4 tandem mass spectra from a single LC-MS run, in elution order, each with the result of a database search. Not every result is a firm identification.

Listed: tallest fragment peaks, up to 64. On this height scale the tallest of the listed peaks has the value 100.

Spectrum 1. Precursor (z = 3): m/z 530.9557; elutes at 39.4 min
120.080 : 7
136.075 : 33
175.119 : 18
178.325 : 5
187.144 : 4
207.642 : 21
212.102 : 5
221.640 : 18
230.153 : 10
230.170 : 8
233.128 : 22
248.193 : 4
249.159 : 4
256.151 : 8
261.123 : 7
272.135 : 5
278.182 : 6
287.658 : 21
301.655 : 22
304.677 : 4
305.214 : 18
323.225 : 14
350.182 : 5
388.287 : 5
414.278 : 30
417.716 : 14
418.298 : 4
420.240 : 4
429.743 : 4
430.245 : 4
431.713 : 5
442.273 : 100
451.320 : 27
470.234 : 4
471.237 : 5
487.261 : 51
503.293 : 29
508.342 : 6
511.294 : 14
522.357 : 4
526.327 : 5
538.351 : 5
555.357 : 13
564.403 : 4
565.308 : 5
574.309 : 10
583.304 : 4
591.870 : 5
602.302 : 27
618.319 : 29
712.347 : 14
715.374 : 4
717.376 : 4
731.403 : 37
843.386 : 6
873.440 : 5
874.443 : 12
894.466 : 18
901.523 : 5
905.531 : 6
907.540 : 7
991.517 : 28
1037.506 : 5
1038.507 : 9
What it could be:
1) [TMTpro]-HLYGTLDPNTR - secure
Mods: a TMTpro tag on the N-terminus; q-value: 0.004; Organism: Homo sapiens; Specificity: one end was not made by the enzyme
Ions assigned:
442.273 → b1
487.261 → y4
136.075 → imm Y
414.278 → a1
221.640 → b1²⁺
175.119 → y1
305.214 → tag ion
555.357 → b2
278.182 → b2²⁺
873.440 → y8
429.743 → b5-H2O²⁺
470.234 → y4-NH3
715.374 → y6

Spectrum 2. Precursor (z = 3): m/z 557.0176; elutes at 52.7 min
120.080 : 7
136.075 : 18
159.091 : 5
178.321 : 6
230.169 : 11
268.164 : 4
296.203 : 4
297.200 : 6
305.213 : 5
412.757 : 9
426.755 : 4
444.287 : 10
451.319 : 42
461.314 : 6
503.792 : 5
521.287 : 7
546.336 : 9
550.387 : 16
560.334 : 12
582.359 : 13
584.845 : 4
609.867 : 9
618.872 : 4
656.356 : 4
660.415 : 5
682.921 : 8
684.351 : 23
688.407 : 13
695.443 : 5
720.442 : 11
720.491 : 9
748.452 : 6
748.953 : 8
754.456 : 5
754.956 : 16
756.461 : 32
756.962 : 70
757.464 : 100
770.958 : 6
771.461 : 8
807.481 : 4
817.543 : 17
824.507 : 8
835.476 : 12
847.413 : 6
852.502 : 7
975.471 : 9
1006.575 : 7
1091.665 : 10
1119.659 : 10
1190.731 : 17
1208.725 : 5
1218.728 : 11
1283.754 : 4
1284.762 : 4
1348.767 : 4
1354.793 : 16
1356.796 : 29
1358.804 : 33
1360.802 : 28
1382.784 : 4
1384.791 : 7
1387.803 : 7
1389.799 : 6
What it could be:
1) [TMTpro]-RPFFPGLVK[TMTpro] - secure
Mods: a TMTpro tag on the N-terminus and a TMTpro tag on K9; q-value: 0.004; Specificity: one end was not made by the enzyme
Ions assigned:
451.319 → y1
1190.731 → a8
817.543 → y5
550.387 → y2
688.407 → b3-NH3
560.334 → b7²⁺
835.476 → b4-NH3
1218.728 → b8
1091.665 → a7
1119.659 → b7
609.867 → b8²⁺
720.491 → y4
824.507 → a4
120.080 → imm F
852.502 → b4
1006.575 → b6
461.314 → b1
503.792 → b6²⁺
305.213 → tag ion
1208.725 → y8
426.755 → b4²⁺
268.164 → int PGL

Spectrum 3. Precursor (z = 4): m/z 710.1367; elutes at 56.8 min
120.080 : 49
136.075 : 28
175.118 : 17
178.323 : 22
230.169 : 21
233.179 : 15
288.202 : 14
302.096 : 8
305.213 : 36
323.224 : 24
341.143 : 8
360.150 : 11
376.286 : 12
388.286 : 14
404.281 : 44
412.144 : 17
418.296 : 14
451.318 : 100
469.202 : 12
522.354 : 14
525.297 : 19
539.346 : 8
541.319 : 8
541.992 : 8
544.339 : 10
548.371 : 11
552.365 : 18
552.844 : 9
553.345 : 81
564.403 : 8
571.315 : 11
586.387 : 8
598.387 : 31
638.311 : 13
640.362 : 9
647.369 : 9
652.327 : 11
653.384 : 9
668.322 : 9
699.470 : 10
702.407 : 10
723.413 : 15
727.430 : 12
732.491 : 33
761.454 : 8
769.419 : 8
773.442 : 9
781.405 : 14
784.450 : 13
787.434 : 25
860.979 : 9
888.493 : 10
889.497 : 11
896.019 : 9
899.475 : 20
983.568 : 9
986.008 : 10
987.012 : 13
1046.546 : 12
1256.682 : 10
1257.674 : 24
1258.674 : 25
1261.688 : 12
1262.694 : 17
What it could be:
1) [TMTpro]-VPDGK[TMTpro]PENQFAFN[Deamidated]GEFK[TMTpro] - probable
Mods: a TMTpro tag on the N-terminus, a TMTpro tag on K5, deamidation on N13 and a TMTpro tag on K17; Organism: Homo sapiens
Ions assigned:
451.318 → y1
553.345 → b5²⁺
120.080 → imm F
404.281 → b1
305.213 → tag ion
598.387 → y2
899.475 → y5
723.413 → b8²⁺
784.450 → y4
469.202 → int PENQ
1046.546 → y6
727.430 → y3
376.286 → a1
702.407 → int PDGK[TMTpro]
544.339 → b5-H2O²⁺
860.979 → b10²⁺
773.442 → int K[TMTpro]PEN
302.096 → int N[Deamidated]GE
341.143 → int PEN

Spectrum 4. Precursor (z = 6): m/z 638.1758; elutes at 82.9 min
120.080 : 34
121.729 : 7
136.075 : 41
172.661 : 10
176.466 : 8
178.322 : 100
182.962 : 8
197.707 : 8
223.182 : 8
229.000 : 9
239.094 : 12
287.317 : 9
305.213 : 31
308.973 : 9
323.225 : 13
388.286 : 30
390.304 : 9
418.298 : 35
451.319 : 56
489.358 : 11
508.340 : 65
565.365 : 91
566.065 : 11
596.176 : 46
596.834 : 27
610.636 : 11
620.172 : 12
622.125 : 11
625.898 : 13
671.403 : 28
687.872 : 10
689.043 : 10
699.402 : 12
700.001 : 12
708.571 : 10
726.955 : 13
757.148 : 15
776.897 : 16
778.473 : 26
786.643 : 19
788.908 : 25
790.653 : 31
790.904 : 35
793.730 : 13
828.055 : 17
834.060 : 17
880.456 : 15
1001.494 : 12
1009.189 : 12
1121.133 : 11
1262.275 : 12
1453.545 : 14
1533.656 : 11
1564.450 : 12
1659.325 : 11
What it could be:
1) [TMTpro]-IFVGGIK[TMTpro]EDTEEHHLRDYFEQYGK[TMTpro] selected as M+1 - favoured
Ions assigned:
565.365 → b2
508.340 → y2
451.319 → y1
136.075 → imm Y
418.298 → b1
120.080 → imm F
305.213 → tag ion
671.403 → y3
778.473 → b5
834.060 → y17³⁺
880.456 → y11²⁺
726.955 → b8²⁺
390.304 → a1

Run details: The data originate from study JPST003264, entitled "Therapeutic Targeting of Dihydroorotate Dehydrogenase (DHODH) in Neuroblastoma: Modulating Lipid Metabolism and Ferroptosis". Origin (species): Homo sapiens. The study tests whether the multi-kinase inhibitor Regorafenib acts through DHODH inhibition in neuroblastoma. Proteomes of SK-N-BE(2)C cells treated with Regorafenib or DMSO were compared with DHODH shRNA knockdown and LacZ control cells, three biological replicates each. All samples were multiplexed in one TMTpro 18-plex set and fractionated. Conditions of this sample: strain: SK-N-BE(2)C; material: cells; medium: DMEM with 10% fetal bovine serum; mixed conditions: Regorafenib vs DMSO vehicle, DHODH shRNA knockdown vs LacZ control; fraction: fraction 7. Digestion protease: trypsin. Run on Orbitrap Fusion Lumos, fragmented with HCD.